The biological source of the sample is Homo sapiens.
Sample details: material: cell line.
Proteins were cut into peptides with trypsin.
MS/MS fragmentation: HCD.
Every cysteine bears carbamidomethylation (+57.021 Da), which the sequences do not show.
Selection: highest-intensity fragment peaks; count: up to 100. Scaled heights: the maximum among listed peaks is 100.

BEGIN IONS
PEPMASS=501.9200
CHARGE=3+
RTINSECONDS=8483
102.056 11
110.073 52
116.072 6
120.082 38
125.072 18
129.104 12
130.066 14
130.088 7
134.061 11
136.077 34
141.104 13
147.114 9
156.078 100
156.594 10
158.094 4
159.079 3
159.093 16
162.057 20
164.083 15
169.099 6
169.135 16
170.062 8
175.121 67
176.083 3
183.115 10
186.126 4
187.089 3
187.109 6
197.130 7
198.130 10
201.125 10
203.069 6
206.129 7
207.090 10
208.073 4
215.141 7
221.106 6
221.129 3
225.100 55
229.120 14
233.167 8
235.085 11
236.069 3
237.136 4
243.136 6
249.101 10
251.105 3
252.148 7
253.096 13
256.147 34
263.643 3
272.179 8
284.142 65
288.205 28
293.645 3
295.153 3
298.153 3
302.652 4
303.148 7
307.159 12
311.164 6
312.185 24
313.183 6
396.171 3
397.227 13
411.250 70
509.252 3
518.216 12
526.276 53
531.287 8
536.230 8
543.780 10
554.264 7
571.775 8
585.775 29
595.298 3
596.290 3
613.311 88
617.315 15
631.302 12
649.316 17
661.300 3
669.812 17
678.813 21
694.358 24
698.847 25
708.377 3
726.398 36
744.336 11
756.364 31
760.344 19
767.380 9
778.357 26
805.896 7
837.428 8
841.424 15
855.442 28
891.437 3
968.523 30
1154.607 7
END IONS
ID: N(deam)HPWLELSDVHR
ID confidence: 0.99
Close rivals: none close
Modifications: deamidation on N1; Theoretical neutral mass: 1502.7266 Da; Precursor error: +7.7 ppm; Share of listed intensity explained: 53%; Cleavages seen: 10 of 11; Observed mass: 1502.738 Da
Peaks accounted for:
102.056,immonium E
110.073,immonium H
156.594,y2^2
158.094,y1-17
159.093,immonium W
175.121,y1
183.115,internal LS-18
201.125,internal LS
203.069,internal SD
206.129,y3^2
215.141,internal LE-28
225.100,a2
235.085,b2-18
236.069,b2-17
237.136,internal VH
243.136,internal LE
253.096,b2
256.147,internal PW-28
263.643,y4^2
284.142,internal PW
295.153,y2-17
298.153,y5-18^2
307.159,y5^2
397.227,internal PWL
411.250,y3
509.252,y4-17
518.216,b4-18
526.276,y4
536.230,b4
595.298,y5-18
596.290,y5-17
613.311,y5
631.302,b5-18
649.316,b5
726.398,y6
760.344,b6-18
778.357,b6
837.428,y7-18
855.442,y7
891.437,b7
968.523,y8
1154.607,y9